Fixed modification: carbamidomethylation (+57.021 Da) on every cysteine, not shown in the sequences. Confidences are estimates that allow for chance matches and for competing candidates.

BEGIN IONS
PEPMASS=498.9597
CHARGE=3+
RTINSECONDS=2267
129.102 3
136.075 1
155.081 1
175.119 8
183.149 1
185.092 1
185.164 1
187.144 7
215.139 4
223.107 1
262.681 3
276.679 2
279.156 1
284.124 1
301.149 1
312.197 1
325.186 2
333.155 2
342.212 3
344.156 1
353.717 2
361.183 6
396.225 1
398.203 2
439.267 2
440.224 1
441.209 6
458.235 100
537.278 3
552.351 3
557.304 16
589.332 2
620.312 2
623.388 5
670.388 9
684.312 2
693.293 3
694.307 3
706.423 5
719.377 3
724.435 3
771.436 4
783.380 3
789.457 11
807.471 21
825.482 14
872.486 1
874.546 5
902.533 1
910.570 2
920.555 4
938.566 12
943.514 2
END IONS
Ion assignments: 175.119: y1 +R; 361.183: y3 +GE; 458.235: y4 +P; 557.304: y5 +V; 279.156: y5 2+; 670.388: y6 +L; 771.436: y7 +T; 872.486: y8 +T; 943.514: y9 +A; 342.212: b3 +KVN; 439.267: b4 +P; 552.351: b5 +I; 276.679: b5 2+; 623.388: b6 +A; 312.197: b6 2+; 724.435: b7 +T; 825.482: b8 +T; 938.566: b9 +L; 344.156: y3-NH3; 440.224: y4-H2O; 441.209: y4-NH3; 325.186: b3-NH3; 706.423: b7-H2O; 353.717: b7-H2O 2+; 807.471: b8-H2O; 920.555: b9-H2O; 910.570: a9; 155.081: internal PG; 187.144: internal TL-CO; 215.139: internal TL; 284.124: internal PGE; 396.225: internal NPIA
Top candidate: KVNPIATTLVPGER
Confidence: 99%
Formula: C66H115N19O20; Theoretical neutral mass: 1493.8566 Da; Mass error: +0.5 ppm; Backbone bonds with an ion: 10 of 13; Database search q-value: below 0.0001; From protein: Chalcone isomerase domain-containing protein (SMACR_03921, A0A8S8ZZH1); Organism: Sordaria macrospora; Neutral mass: 1493.857 Da; Order taken from the database: K1-N3, G12-E13

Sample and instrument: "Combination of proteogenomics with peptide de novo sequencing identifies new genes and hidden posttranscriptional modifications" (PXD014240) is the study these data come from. Source organism: Sordaria macrospora. Sample details: strain: R19027 (wild type); genotype: wild type; genome: PRJNA391581; material: mycelium; time: 7 days; medium: BMM liquid medium; method: trypsin digestion, pH 8. The sample was digested using trypsin.